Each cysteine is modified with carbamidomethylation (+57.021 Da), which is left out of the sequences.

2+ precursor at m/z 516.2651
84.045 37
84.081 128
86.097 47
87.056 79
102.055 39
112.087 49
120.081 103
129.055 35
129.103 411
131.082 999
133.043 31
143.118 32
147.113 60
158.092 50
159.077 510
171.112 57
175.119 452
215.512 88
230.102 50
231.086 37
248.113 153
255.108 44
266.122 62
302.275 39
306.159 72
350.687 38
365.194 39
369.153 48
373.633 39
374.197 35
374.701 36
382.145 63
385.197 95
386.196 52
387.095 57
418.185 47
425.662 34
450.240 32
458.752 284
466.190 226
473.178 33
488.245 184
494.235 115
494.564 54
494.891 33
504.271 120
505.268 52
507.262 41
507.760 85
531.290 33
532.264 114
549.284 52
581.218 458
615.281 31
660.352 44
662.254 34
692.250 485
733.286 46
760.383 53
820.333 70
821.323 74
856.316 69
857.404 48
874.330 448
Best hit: DRTQNLER (98%)
Modifications: none
Chemical formula: C40H70N16O16
Monoisotopic mass: 1030.5156 Da
Mass error: +0.1 ppm
Share of listed intensity explained: 19%
Bond coverage: 5 of 7
Residues whose order the peaks leave open: T3-Q4, L6-E7
Matched peaks: 175.119 y1, 531.290 y4, 760.383 y6, 458.752 y7++, 615.281 b5, 857.404 b7, 158.092 y1-NH3, 450.240 y7-NH3++, 255.108 b2-NH3, 507.262 precursor-H2O++, 507.760 precursor-NH3++, 84.045 E-H2O immonium, 86.097 L/I immonium, 87.056 N immonium, 102.055 E immonium, 112.087 R-NH3 immonium

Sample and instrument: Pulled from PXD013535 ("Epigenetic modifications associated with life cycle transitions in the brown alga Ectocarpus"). Organism(s): Ectocarpus siliculosus. The proteins had been digested by trypsin. Spectra from Q Exactive HF-X, fragmentation method HCD.